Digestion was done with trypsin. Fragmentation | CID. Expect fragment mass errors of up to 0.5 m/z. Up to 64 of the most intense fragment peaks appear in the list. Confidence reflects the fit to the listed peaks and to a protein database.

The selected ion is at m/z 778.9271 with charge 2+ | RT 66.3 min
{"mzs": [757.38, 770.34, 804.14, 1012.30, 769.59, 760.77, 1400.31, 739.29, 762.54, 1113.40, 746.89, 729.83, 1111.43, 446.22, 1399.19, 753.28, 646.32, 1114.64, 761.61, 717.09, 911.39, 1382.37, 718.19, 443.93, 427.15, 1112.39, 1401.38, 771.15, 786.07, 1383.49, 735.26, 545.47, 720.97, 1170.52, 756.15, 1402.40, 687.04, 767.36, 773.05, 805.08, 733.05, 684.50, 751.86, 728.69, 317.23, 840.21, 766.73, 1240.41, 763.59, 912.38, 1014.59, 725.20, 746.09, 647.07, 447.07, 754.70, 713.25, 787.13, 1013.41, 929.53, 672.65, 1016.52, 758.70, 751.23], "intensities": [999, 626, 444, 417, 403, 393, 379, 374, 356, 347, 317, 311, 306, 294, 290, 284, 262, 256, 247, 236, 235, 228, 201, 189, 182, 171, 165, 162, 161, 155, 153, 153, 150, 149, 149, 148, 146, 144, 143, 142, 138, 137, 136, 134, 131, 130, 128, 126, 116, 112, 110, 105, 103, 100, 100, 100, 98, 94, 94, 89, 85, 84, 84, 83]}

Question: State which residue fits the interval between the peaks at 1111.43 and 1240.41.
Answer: The separation is 128.98, consistent with glutamate (E) at residue mass 129.04.

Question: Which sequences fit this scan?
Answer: {"(tmt)-SEVTASPLVGPDR": "99%"}

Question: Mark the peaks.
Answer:
317.23 b1
443.93 y4
446.22 b2
447.07 b2 isotope
646.32 b4
717.09 b5
735.26 y7-H2O
753.28 y7
769.59 precursor-H2O++
786.07 b6-H2O
787.13 b6-H2O isotope
804.14 b6
805.08 b6 isotope
840.21 y8
911.39 y9
912.38 y9 isotope
1012.30 y10
1013.41 y10 isotope
1111.43 y11
1112.39 y11 isotope
1113.40 b9
1170.52 b10
1240.41 y12
1382.37 b12
1383.49 b12 isotope

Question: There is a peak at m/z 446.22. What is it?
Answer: The peak at m/z 446.22 belongs to b2, i.e. the first 2 residues (SE), charge 1+.

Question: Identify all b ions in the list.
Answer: b1, b2, b4, b5, b6, b9, b10 and b12.

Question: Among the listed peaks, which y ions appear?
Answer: y4, y7, y8, y9, y10, y11 and y12.

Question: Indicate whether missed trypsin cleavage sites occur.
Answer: Missed sites: 0.